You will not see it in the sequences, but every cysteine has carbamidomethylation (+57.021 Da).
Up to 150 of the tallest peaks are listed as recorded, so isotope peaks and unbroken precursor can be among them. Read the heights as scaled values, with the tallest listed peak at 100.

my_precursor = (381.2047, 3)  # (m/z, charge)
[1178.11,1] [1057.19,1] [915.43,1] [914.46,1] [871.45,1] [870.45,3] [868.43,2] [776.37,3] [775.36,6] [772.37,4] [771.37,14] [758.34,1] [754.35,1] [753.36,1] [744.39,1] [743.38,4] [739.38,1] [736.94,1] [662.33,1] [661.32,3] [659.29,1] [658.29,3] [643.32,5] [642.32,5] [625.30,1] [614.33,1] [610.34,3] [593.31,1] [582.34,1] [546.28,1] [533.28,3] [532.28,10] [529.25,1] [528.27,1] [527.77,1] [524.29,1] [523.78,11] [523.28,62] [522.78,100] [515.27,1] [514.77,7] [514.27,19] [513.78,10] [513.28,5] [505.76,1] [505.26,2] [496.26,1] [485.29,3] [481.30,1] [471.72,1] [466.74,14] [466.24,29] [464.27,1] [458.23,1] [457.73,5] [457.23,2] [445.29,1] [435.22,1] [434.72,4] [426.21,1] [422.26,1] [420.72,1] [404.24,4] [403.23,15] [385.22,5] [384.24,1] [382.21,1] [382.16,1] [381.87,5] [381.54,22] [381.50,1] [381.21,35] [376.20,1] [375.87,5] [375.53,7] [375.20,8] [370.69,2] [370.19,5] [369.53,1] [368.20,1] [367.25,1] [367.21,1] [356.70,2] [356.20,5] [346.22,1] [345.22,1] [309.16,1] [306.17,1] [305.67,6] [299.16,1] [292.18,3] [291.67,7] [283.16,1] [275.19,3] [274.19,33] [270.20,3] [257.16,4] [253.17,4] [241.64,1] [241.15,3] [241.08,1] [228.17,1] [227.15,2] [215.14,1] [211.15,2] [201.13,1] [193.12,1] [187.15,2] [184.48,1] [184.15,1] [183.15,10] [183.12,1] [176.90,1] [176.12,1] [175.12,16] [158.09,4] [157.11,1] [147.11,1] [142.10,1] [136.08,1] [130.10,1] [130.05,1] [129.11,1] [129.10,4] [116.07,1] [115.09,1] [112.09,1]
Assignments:
175.12	y1
274.19	y2
403.23	y3
532.28	y4
661.32	y5
775.36	y6
466.24	y7²⁺
522.78	y8²⁺
211.15	b2
367.25	b3
481.30	b4
241.15	b4²⁺
610.34	b5
305.67	b5²⁺
739.38	b6
370.19	b6²⁺
434.72	b7²⁺
157.11	y1-H2O
158.09	y1-NH3
257.16	y2-NH3
385.22	y3-H2O
193.12	y3-H2O²⁺
758.34	y6-NH3
457.23	y7-H2O²⁺
457.73	y7-NH3²⁺
513.78	y8-H2O²⁺
464.27	b4-NH3
593.31	b5-NH3
183.15	a2
582.34	a5
375.20	prec-H2O³⁺
381.21	prec³⁺
270.20	LR internal
384.24	LRN internal
513.28	LRNE internal
112.09	immonium R-NH3
176.12	y1 13C
184.15	a2 13C
275.19	y2 13C
306.17	b5²⁺ 13C
370.69	b6²⁺ 13C
375.53	prec-H2O³⁺ 13C
375.87	prec-H2O³⁺ 13C2
376.20	prec-H2O³⁺ 13C3
381.54	prec³⁺ 13C
381.87	prec³⁺ 13C2
382.21	prec³⁺ 13C3
404.24	y3 13C
458.23	y7-NH3²⁺ 13C
466.74	y7²⁺ 13C
523.28	y8²⁺ 13C
523.78	y8²⁺ 13C2
533.28	y4 13C
662.33	y5 13C
776.37	y6 13C
Peptide: PLRNEEEVR [99%]
Mods: none; Chemical formula: C47H80N16O17; Calculated monoisotopic mass: 1140.5887 Da; From protein: Polycomb group RING finger protein 1 (PCGF1, Q9BSM1); Residues: 27-35; Precursor neutral mass: 1140.592 Da; Residues the ladder does not order: none

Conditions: Material from Homo sapiens was analysed. Note that fragmentation was by HCD.